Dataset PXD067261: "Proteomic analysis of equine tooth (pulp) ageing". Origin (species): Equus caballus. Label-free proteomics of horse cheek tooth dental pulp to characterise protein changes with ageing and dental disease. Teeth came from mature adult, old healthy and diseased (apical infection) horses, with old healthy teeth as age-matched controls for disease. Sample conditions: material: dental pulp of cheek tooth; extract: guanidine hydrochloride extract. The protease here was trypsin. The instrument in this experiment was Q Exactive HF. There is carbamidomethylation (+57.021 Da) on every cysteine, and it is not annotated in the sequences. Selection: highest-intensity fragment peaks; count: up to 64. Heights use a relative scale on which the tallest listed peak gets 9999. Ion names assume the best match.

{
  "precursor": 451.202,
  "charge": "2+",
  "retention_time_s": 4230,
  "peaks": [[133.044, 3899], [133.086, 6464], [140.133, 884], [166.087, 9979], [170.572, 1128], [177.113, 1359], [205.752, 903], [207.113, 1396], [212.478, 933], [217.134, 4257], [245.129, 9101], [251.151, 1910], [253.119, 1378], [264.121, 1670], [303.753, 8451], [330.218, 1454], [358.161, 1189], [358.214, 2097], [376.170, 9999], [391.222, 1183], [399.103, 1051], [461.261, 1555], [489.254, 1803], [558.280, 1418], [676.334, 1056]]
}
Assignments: 166.087 is y1, 253.119 is y2, 376.170 is b3, 489.254 is b4, 358.161 is b3-H2O, 461.261 is a4, 358.214 is internal PFI, 133.044 is Imm-C(cam)
Suggested sequence: MPFICSF
Reliability: fairly high
Modified residues: only the fixed ones
Chemical formula: C42H60N8O10S2
Calculated monoisotopic mass: 900.3874 Da
Share of listed intensity explained: 42%
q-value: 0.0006
Protein match: C-type lectin domain-containing protein (LOC100147109, A0A3Q2I1Y5)
Observed mass: 900.389 Da